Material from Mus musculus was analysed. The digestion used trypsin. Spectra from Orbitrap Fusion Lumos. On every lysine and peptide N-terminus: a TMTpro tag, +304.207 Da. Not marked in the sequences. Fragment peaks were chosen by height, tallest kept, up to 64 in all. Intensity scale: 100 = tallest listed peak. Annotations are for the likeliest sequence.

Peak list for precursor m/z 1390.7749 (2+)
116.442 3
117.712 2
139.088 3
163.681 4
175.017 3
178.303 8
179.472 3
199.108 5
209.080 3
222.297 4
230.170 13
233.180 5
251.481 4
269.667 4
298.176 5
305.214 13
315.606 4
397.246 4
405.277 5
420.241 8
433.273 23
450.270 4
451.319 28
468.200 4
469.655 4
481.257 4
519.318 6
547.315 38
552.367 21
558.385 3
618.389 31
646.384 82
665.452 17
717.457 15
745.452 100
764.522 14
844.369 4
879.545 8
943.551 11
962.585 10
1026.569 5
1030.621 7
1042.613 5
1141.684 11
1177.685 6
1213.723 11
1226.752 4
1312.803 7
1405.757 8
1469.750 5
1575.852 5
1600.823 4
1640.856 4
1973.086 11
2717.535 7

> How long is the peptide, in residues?
21 residues in total.

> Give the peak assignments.
int. PT (199.108) | int. VPT (298.176) | cleaved tag (305.214) | int. VVPT (397.246) | a1 (405.277) | b1 (433.273) | y1 (451.319) | a2 (519.318) | b2 (547.315) | y2 (552.367) | a3 (618.389) | b3 (646.384) | y3 (665.452) | a4 (717.457) | b4 (745.452) | y4 (764.522) | y5 (879.545) | b6 (943.551) | y6-CH4SO (962.585) | b7 (1042.613) | b8 (1141.684) | y11 (1469.750) | y13-CH4SO (1575.852)

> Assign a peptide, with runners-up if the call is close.
QNVVPTVVAVGGDVDM[+15.9949]DVLTK
How sure: very strong, 99%

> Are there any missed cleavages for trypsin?
Zero.

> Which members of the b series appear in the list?
b1, b2, b3, b4, b6, b7 and b8.

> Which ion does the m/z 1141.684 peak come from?
The ion at m/z 1141.684 is b8, corresponding to the first 8 residues (QNVVPTVV), charge 1+.

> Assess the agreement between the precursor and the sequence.
The computed m/z is 1390.7716; the error is therefore +2.4 ppm.